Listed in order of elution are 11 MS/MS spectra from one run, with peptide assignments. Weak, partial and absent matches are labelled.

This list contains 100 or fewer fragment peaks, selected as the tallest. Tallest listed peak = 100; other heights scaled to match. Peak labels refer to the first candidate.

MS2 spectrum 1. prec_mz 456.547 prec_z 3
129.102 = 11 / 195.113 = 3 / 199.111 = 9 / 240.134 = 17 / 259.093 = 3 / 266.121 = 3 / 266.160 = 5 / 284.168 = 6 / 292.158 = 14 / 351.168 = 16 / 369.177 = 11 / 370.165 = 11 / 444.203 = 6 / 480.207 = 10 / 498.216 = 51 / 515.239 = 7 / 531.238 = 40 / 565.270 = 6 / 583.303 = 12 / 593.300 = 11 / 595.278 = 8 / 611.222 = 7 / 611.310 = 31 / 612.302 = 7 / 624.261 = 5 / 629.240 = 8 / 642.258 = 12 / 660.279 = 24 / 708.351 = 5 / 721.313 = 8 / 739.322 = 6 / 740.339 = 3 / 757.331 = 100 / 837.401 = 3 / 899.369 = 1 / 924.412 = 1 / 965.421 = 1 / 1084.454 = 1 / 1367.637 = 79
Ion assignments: -
Match: unknown

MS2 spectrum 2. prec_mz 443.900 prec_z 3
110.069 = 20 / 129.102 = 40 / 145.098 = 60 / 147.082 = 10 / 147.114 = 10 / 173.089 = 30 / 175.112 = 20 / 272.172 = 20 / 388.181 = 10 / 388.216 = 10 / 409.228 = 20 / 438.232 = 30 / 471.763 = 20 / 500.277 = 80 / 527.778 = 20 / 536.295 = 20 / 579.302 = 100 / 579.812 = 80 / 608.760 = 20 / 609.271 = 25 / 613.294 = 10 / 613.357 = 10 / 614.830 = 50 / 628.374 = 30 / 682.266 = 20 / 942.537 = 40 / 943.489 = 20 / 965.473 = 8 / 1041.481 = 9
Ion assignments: 579.30 y_9^2, 500.28 y_4, 145.10 a_2, 614.83 y_10^2, 173.09 b_2, 438.23 parent-NH3^3, 628.37 y_5, 471.76 y_7^2, 388.18 b_4
Match: TASQWQKPVER 80%; else something unlisted 20%

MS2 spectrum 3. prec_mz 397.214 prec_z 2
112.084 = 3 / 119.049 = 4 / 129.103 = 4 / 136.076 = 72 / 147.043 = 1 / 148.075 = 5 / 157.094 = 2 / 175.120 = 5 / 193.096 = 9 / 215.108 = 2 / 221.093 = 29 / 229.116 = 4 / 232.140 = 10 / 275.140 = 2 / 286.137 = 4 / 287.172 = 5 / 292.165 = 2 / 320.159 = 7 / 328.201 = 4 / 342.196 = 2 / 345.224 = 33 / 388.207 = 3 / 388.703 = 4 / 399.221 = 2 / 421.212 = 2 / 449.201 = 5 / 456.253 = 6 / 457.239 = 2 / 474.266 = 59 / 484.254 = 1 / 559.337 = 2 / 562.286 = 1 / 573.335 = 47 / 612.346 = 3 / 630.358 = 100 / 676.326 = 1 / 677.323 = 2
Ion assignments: 630.36 y_6, 136.08 immonium Y, 573.34 y_5, 345.22 y_3, 221.09 b_2, 193.10 a_2, 287.17 y_5^2, 175.12 y_1, 449.20 b_4, 388.70 parent-NH3^2, 328.20 y_3-NH3, 612.35 y_6-H2O, 388.21 parent-H2O^2, 399.22 internal IDGI
Match: YGIDGIR 50%; else something unlisted 50%

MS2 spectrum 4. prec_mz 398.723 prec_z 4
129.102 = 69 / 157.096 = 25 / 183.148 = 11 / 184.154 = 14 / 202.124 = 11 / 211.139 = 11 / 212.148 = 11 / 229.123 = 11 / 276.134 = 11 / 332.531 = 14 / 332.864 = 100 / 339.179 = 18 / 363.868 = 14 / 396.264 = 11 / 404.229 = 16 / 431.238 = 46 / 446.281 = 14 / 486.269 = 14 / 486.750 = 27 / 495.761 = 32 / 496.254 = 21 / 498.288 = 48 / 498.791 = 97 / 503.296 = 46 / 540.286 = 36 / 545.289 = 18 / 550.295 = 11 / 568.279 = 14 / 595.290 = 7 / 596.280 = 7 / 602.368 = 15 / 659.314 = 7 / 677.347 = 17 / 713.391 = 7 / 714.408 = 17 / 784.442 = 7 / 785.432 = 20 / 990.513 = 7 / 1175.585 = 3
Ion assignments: 503.30 y_4, 495.76 b_8^2, 486.75 b_8-H2O^2, 545.29 b_9^2, 404.23 b_3, 602.37 y_5, 486.27 y_4-NH3, 990.51 b_8
Match: KQFFDNPIVLTNR 25%; else something unlisted 75%

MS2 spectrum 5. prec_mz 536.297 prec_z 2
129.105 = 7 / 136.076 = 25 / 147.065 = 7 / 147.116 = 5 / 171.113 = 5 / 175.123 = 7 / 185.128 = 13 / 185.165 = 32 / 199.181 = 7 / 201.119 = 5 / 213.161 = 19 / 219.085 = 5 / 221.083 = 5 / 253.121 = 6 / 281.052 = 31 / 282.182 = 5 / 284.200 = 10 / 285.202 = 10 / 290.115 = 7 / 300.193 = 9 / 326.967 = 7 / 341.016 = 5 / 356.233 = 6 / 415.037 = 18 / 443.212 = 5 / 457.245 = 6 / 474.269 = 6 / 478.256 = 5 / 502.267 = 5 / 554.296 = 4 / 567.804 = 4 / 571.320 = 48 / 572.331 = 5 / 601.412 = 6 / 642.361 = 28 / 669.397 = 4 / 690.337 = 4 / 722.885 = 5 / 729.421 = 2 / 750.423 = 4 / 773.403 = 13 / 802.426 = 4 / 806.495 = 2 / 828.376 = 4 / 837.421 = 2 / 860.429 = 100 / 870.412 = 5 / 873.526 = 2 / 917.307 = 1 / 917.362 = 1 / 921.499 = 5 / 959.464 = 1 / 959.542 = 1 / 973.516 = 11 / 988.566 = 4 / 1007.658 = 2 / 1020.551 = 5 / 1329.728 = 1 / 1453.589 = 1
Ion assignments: -
Match: no reliable match

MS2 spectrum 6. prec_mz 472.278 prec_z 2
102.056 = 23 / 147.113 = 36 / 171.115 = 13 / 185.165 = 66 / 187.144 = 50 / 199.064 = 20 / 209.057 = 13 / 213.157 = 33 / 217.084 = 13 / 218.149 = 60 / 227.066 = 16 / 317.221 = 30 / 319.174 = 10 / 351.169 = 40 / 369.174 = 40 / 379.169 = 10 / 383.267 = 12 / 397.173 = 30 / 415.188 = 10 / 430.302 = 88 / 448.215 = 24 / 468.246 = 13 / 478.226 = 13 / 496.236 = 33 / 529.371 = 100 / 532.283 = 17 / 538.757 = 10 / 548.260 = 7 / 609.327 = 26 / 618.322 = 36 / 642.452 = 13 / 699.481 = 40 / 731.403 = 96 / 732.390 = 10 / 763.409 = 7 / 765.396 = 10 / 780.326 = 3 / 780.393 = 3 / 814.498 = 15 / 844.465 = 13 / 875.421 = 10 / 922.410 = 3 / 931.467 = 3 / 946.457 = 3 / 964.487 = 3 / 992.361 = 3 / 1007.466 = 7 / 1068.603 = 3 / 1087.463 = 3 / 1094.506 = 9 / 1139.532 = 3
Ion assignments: 529.37 y_5, 430.30 y_4, 218.15 y_2, 699.48 y_7, 147.11 y_1, 496.24 b_5-H2O, 317.22 y_3, 397.17 b_4-H2O, 609.33 b_6-H2O, 102.06 a_1, 227.07 b_2-H2O, 814.50 y_8, 217.08 a_2, 642.45 y_6, 383.27 internal GLVL, 415.19 b_4
Match: EDGLVLVAK 99%
Formula: C42H74N10O14; Explained intensity: 47%; Protein's organism: Cicer arietinum; Order not shown by the fragments: none

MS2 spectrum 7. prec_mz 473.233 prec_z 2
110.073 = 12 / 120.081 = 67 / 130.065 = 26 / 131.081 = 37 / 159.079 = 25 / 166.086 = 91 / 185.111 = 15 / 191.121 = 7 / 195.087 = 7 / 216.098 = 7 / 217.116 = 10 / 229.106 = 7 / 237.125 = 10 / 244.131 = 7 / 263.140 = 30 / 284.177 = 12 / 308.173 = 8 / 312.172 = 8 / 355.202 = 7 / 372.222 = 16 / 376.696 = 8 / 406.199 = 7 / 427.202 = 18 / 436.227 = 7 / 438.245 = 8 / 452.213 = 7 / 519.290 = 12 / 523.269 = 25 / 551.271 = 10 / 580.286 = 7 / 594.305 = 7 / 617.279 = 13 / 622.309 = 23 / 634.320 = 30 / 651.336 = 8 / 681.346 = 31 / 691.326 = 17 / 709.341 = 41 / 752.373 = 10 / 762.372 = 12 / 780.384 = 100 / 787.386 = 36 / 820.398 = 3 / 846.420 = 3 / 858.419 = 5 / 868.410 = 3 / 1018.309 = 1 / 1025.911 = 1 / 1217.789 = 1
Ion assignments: -
Match: no reliable match

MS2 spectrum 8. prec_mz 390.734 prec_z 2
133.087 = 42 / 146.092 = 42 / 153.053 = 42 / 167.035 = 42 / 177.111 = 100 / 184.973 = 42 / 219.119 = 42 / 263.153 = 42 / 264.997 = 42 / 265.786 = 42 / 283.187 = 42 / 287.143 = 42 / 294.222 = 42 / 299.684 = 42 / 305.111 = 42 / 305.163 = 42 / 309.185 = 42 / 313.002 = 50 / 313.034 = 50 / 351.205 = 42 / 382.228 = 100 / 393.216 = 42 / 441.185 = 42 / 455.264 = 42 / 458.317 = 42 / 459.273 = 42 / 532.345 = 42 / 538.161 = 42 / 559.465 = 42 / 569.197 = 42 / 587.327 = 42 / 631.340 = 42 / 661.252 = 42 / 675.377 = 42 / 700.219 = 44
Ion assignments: -
Match: unknown

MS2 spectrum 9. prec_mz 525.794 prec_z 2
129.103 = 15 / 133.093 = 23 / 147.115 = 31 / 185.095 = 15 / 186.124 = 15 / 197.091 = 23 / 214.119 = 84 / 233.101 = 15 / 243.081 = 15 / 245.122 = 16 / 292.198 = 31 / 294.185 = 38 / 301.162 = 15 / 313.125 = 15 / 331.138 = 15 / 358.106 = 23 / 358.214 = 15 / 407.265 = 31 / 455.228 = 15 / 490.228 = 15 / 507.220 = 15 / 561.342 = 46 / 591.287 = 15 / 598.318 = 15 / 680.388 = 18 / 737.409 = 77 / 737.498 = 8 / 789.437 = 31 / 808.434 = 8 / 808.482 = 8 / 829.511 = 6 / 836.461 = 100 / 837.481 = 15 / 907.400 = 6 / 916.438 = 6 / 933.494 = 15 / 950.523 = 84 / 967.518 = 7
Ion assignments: -
Match: unknown

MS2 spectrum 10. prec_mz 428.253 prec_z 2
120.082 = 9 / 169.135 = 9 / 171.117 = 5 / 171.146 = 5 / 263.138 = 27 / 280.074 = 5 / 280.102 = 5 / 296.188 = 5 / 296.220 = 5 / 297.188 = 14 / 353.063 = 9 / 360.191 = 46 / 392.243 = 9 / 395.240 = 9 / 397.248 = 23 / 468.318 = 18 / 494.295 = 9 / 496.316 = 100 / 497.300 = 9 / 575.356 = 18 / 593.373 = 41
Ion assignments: -
Match: not identified

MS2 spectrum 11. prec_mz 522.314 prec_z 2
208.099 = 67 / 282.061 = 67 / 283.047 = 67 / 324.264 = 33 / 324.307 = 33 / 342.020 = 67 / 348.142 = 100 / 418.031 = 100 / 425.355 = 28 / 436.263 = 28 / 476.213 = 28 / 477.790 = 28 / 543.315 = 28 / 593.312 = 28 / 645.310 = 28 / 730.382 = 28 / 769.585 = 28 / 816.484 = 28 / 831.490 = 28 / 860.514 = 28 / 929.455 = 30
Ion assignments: -
Match: unassigned

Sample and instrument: The sample was sourced from Cicer arietinum. Phosphoproteome study of chickpea seeds across three sequential developmental phases (nutrient synthesis, accumulation and utilization), spanning the photoheterotrophic developing seed to mature and germinating seeds. TiO2-enriched phosphopeptides from each phase were analysed in triplicate. The proteins were cleaved with trypsin. Instrument | TripleTOF 6600.